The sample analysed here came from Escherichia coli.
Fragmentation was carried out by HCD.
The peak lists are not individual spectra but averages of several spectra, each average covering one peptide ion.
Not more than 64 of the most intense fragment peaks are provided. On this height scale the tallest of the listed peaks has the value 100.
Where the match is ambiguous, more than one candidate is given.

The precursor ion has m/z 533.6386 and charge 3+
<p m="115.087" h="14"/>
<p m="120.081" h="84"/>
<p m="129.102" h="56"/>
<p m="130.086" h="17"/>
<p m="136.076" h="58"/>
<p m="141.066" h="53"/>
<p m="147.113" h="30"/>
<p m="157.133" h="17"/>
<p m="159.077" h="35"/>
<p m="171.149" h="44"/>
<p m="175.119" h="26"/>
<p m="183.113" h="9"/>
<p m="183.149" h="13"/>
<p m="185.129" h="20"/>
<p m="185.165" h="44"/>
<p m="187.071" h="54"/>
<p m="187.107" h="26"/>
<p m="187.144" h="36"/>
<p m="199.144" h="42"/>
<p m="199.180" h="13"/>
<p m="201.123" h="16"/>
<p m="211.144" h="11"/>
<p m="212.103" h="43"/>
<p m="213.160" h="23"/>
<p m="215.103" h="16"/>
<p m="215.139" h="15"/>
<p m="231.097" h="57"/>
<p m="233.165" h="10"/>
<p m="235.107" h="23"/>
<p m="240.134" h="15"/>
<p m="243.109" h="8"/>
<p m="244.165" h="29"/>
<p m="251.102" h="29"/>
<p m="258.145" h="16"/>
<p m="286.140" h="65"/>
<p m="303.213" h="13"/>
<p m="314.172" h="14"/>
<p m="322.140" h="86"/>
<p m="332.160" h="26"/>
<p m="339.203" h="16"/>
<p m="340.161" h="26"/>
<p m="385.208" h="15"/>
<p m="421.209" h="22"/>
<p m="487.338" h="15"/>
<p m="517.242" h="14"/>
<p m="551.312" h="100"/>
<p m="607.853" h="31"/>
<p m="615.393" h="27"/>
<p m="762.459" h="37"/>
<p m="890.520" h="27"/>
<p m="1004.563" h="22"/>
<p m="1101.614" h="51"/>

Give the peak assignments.
y9²⁺ at 551.312, immonium F at 120.081, b3 at 286.140, y1-H2O at 129.102, b2 at 187.071, y9 at 1101.614, int(VL-CO) at 185.165, int(VV-CO) at 171.149, int(PN) at 212.103, int(VV) at 199.144, y6 at 762.459, a2 at 159.077, y10²⁺ at 607.853, y1 at 147.113, y7 at 890.520, y5 at 615.393, int(DV-CO) at 187.107, int(PNQ) at 340.161, int(VL) at 213.160, y8 at 1004.563, int(AL) at 185.129, int(AL-CO) at 157.133, y1-NH3 at 130.086, a3 at 258.145, int(DV) at 215.103, y4 at 487.338, b4 at 385.208, int(DVV) at 314.172, y2 at 303.213, int(LP-CO) at 183.149, int(LP) at 211.144, int(NQ) at 243.109

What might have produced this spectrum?
ADVVLPNQFQALRK (prob. 99%)

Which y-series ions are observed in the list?
y1, y2, y4, y5, y6, y7, y8, y9 and y10.

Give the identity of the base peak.
m/z 551.312 corresponds to y9²⁺, i.e. the last 9 residues (PNQFQALRK), charge 2+.